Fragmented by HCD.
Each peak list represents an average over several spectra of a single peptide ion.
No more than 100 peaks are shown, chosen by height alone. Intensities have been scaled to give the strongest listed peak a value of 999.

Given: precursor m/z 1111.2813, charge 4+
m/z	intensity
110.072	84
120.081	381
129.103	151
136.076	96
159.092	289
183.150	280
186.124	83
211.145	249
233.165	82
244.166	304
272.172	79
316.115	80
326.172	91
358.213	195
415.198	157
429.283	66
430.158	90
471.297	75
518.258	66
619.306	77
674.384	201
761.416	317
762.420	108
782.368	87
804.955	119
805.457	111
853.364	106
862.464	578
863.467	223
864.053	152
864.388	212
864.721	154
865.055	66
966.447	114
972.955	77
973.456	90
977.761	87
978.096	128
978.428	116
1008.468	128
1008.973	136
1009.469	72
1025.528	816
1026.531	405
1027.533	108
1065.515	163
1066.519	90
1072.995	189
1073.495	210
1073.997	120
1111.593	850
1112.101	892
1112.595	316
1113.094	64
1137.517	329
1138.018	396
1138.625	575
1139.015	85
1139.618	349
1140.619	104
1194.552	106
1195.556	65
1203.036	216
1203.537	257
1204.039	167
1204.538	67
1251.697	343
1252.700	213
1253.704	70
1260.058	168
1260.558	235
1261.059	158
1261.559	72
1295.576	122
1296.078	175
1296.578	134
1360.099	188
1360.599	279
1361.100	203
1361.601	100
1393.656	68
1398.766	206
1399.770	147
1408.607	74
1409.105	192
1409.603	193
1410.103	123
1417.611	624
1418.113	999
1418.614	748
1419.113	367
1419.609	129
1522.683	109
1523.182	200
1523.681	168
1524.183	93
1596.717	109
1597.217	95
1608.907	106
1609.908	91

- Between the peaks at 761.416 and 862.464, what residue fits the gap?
  Subtraction gives 101.048, which matches the residue mass of threonine (T) (101.048).

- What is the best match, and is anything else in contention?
  DLWWHDLVEQASAQHQAEEMNAEDPLFILYTSGSTGKPK
Probability: 0.99
Other contenders: nothing close

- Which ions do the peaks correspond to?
  110.072 Imm-H, 120.081 Imm-F, 129.103 y(1)-H2O, 136.076 Imm-Y, 159.092 Imm-W, 183.150 int PL-CO, 186.124 int GK, 211.145 int PL, 244.166 y(2), 316.115 int AED, 326.172 int DPL, 358.213 int PLF, 415.198 b(3), 429.283 y(4), 430.158 int NAED, 471.297 int PLFI, 674.384 y(7), 761.416 y(8), 762.420 y(8) isotope, 804.955 y(15) 2+, 805.457 y(15) 2+ isotope, 853.364 b(6), 862.464 y(9), 863.467 y(9) isotope, 864.053 b(22) 3+, 864.388 b(22) 3+ isotope, 864.721 b(22) 3+ 2nd isotope, 865.055 b(22) 3+ 3rd isotope, 966.447 b(7), 972.955 b(16) 2+, 973.456 b(16) 2+ isotope, 977.761 b(25) 3+, 978.096 b(25) 3+ isotope, 978.428 b(25) 3+ 2nd isotope, 1008.468 b(17) 2+, 1008.973 b(17) 2+ isotope, 1009.469 b(17) 2+ 2nd isotope, 1025.528 y(10), 1026.531 y(10) isotope, 1027.533 y(10) 2nd isotope, 1065.515 b(8), 1066.519 b(8) isotope, 1072.995 b(18) 2+, 1073.495 b(18) 2+ isotope, 1073.997 b(18) 2+ 2nd isotope, 1137.517 b(19) 2+, 1138.018 b(19) 2+ isotope, 1194.552 b(9), 1195.556 b(9) isotope, 1203.036 b(20) 2+, 1203.537 b(20) 2+ isotope, 1204.039 b(20) 2+ 2nd isotope, 1204.538 b(20) 2+ 3rd isotope, 1251.697 y(12), 1252.700 y(12) isotope, 1253.704 y(12) 2nd isotope, 1260.058 b(21) 2+, 1260.558 b(21) 2+ isotope, 1261.059 b(21) 2+ 2nd isotope, 1261.559 b(21) 2+ 3rd isotope, 1295.576 b(22) 2+, 1296.078 b(22) 2+ isotope, 1296.578 b(22) 2+ 2nd isotope, 1360.099 b(23) 2+, 1360.599 b(23) 2+ isotope, 1361.100 b(23) 2+ 2nd isotope, 1361.601 b(23) 2+ 3rd isotope, 1393.656 b(11), 1398.766 y(13), 1399.770 y(13) isotope, 1408.607 b(24)-H2O 2+, 1409.105 b(24)-NH3 2+, 1409.603 b(24)-NH3 2+ isotope, 1410.103 b(24)-NH3 2+ 2nd isotope, 1417.611 b(24) 2+, 1418.113 b(24) 2+ isotope, 1418.614 b(24) 2+ 2nd isotope, 1419.113 b(24) 2+ 3rd isotope, 1522.683 b(26) 2+, 1523.182 b(26) 2+ isotope, 1523.681 b(26) 2+ 2nd isotope, 1524.183 b(26) 2+ 3rd isotope, 1608.907 y(15), 1609.908 y(15) isotope

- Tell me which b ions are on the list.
  b3, b6, b7, b8, b9, b11, b16, b17, b18, b19, b20, b21, b22, b23, b24, b25 and b26.